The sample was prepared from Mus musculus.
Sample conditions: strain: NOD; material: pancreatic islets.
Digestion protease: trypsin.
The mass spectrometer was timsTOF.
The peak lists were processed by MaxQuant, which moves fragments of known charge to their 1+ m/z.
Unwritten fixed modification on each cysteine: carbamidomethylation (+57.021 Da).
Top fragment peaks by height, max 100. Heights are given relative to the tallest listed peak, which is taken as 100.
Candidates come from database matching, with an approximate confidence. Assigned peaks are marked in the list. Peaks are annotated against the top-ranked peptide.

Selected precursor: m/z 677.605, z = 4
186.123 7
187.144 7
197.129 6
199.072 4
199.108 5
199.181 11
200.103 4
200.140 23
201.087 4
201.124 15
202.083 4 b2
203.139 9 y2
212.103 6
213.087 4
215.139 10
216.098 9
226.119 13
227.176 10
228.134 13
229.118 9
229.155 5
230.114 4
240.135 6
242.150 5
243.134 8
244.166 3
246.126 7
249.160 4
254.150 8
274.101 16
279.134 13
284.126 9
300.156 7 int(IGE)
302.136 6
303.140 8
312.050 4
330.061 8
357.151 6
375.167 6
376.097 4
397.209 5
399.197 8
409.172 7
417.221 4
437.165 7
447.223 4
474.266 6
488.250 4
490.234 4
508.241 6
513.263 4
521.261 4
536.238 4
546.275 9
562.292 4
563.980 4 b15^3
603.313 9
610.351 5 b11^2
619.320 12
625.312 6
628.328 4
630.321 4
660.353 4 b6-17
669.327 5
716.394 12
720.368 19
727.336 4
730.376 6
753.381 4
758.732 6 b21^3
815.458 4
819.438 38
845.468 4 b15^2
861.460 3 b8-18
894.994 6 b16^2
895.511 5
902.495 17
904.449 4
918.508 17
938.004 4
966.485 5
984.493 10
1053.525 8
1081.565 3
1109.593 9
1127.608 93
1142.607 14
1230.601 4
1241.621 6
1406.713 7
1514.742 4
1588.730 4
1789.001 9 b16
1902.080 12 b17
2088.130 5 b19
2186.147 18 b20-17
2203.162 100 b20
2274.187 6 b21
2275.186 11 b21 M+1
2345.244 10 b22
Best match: NSKPIHTTILNPHVHVIGEDAACIA
P(correct): 0.60
Next best: something unlisted 0.40
Precursor neutral mass: 2706.391 Da